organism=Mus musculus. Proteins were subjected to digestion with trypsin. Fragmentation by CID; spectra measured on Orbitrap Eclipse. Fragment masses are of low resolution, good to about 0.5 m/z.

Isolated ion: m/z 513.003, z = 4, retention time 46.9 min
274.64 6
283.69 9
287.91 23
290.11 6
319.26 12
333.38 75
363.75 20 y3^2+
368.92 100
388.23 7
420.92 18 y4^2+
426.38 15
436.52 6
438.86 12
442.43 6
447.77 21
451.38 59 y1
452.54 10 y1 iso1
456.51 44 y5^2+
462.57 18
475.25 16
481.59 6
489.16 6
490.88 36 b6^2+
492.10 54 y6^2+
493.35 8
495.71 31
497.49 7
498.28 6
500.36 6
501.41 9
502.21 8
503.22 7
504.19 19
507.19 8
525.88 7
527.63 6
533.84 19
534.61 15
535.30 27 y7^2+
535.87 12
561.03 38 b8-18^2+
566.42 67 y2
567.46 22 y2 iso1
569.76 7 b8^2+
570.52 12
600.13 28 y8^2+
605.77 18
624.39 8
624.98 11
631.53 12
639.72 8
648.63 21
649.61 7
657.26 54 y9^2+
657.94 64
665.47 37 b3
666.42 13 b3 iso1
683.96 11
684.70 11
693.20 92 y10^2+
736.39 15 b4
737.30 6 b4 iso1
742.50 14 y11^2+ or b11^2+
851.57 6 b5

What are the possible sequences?
1. [+304.2071]-TC[+57.0215]VADESAANC[+57.0215]DK[+304.2071] 99%

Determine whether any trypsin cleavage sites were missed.
None.

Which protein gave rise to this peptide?
Albumin (Alb, P07724), residues 76 to 88.

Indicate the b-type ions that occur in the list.
b3, b4, b5, b6 and b8.

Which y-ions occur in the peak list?
y1, y2, y3, y4, y5, y6, y7, y8, y9 and y10.